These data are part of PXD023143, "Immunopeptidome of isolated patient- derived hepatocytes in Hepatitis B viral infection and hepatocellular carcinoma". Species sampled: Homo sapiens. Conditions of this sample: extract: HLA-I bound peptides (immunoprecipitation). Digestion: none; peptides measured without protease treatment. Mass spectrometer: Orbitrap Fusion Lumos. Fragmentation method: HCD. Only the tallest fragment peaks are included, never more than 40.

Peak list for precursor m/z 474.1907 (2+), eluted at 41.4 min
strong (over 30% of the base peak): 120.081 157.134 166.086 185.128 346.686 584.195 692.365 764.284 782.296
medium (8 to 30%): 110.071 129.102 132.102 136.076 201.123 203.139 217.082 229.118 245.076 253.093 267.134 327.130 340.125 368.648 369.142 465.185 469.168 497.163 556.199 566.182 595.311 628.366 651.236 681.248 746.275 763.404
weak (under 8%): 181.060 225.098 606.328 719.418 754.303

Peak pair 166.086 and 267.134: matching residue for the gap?
A difference of 101.048 is observed; it matches threonine (T), residue mass 101.048.

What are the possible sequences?
DEDHSPTF
Confidence in the match: secure

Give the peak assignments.
* 110.071 = immonium H
* 120.081 = immonium F
* 166.086 = y1
* 217.082 = a2
* 225.098 = int HS
* 245.076 = b2
* 253.093 = int DH
* 267.134 = y2
* 340.125 = int DHS
* 465.185 = p-H2O²⁺
* 469.168 = a4
* 497.163 = b4
* 556.199 = a5
* 566.182 = b5-H2O
* 584.195 = b5
* 681.248 = b6
* 754.303 = a7
* 764.284 = b7-H2O
* 782.296 = b7

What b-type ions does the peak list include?
b2, b4, b5, b6 and b7.

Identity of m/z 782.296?
The ion b7 gives the peak at m/z 782.296; it corresponds to the first 7 residues (DEDHSPT), charge 1+.

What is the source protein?
Ankyrin repeat domain-containing protein 12 (ANKRD12, Q6UB98), residues 626 to 633.